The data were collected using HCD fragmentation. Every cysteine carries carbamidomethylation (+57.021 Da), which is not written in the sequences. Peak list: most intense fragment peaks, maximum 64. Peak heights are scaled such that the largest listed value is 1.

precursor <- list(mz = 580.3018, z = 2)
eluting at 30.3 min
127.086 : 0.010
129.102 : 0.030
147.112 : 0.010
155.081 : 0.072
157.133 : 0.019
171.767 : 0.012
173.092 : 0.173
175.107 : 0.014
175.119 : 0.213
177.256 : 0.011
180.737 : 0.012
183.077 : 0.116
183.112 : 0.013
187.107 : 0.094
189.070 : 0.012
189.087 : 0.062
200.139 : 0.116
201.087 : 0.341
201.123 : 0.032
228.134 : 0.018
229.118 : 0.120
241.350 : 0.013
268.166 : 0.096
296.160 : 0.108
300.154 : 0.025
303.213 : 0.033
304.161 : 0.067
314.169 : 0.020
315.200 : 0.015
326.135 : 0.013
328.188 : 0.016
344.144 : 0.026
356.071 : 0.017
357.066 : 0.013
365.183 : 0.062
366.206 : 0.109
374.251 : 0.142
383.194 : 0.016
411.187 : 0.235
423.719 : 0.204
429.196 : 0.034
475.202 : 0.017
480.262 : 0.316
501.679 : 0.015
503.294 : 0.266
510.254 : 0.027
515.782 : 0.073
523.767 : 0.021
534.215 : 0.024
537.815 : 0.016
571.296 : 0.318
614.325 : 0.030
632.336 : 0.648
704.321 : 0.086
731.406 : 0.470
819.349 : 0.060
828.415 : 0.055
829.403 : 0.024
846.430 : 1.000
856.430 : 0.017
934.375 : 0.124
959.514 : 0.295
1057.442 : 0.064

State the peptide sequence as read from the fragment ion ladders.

Neutral mass 1158.589 Da (precursor m/z 580.3018, 2+).

y ladder as read from the C-terminus, with water plus a proton (19.018) as the base:
y1 175.119: +156.101 = R
y2 303.213: +128.094 = K
y3 374.251: +71.038 = A
y4 503.294: +129.043 = E
y5 632.336: +129.042 = E
y6 731.406: +99.070 = V
y7 846.430: +115.024 = D
y8 959.514: +113.084 = L/I
The whole peptide (MH+) lies 200.08 above the last y ion, matching a gap (could be A + E, in either order)

Series: b; read from: N-terminus; start: a proton (1.007):
b2 201.087: +200.080 = a gap (could be A + E, in either order)
b3 314.169: +113.082 = L/I
b4 429.196: +115.027 = D

Reading, N- to C-terminus: [200.080]LDVEEAKR (unresolved stretches are given as masses). L = Leu or Ile.

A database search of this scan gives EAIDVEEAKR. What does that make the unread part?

EA accounts for the 200.080 gap (calc. 200.080).
Whole peptide: calculated 1158.588 Da, measured 1158.589.

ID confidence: high, 99%
Identified fragments: 175.12 is y1 +R, 303.21 is y2 +K, 374.25 is y3 +A, 503.29 is y4 +E, 632.34 is y5 +E, 731.41 is y6 +V, 366.21 is y6++, 846.43 is y7 +D, 423.72 is y7++, 959.51 is y8 +I, 480.26 is y8++, 515.78 is y9++ +A, 201.09 is b2 +EA, 314.17 is b3 +I, 429.20 is b4 +D, 614.33 is y5-H2O, 828.42 is y7-H2O, 829.40 is y7-NH3, 183.08 is b2-H2O, 296.16 is b3-H2O, 411.19 is b4-H2O, 510.25 is b5-H2O, 173.09 is a2, 571.30 is prec-H2O++, 200.14 is internal-AK, 201.12 is internal-ID-CO, 229.12 is internal-ID, 300.15 is internal-AID, 326.14 is internal-DVE-H2O, 328.19 is internal-IDV, 344.14 is internal-DVE